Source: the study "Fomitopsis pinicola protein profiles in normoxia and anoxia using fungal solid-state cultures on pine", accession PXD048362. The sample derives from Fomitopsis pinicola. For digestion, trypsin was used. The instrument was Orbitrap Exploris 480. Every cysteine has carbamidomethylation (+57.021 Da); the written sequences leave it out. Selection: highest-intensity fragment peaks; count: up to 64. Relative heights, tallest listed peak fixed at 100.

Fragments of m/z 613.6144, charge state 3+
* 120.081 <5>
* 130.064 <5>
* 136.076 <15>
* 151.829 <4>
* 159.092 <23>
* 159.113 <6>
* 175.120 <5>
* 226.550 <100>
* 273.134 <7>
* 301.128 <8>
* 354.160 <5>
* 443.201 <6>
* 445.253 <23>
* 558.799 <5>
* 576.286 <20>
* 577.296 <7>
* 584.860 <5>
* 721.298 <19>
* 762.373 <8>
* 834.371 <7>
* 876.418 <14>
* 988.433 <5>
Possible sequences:
* HYAAYDLENWMGNVR: secure, 99%
Monoisotopic mass: 1837.8206 Da | Explained intensity: 55% | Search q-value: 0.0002 | Neutral mass: 1837.821 Da
Fragment matches: 445.25 is y4 | 159.09 is Imm-W | 576.29 is y5 | 721.30 is b6 | 136.08 is Imm-Y | 876.42 is y7 | 301.13 is b2 | 762.37 is y6 | 273.13 is a2 | 834.37 is b7 | 443.20 is b4 | 988.43 is y8-NH3 | 354.16 is b3-H2O | 175.12 is y1